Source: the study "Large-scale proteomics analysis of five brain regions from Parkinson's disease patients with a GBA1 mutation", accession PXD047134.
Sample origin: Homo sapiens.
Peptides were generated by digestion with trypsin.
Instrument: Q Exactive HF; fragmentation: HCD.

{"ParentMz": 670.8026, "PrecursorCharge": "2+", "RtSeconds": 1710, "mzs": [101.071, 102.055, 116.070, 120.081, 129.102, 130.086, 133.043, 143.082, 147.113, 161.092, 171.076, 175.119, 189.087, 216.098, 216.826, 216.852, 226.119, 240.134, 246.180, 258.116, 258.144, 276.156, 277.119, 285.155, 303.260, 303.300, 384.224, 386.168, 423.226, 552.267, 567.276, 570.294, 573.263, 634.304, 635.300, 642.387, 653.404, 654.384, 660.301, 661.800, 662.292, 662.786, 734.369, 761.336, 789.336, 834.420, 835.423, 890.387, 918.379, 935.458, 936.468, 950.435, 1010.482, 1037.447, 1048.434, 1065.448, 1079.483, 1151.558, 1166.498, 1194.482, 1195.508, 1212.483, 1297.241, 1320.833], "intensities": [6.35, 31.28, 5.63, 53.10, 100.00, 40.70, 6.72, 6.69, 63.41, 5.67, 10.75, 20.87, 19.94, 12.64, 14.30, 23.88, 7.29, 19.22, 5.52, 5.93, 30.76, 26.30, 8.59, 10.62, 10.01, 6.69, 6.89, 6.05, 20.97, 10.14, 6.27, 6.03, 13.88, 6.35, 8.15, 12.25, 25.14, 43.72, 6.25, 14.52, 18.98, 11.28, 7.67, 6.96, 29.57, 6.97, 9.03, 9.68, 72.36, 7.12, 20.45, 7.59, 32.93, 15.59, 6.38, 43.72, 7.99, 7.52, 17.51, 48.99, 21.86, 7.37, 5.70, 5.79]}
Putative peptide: RGETESEEFEK
Confidence: 99%
PTMs: none
Formula: C55H85N15O24
Calculated mass: 1339.5892 Da
Share of listed intensity explained: 58%
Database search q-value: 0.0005
Neutral mass: 1339.591 Da
Annotation:
immonium E	102.055
immonium F	120.081
y(1)-H2O+	129.102
y(1)-NH3+	130.086
y(1)+	147.113
y(2)-H2O+	258.144
y(2)+	276.156
internal EF	277.119
b(7)-H2O++	386.168
y(3)+	423.226
y(4)+	552.267
b(5)+	573.263
b(6)+	660.301
precursor-H2O++	661.800
precursor-NH3++	662.292
b(7)+	789.336
a(8)+	890.387
b(8)+	918.379
a(9)+	1037.447
b(9)+	1065.448
a(10)+	1166.498
b(10)+	1194.482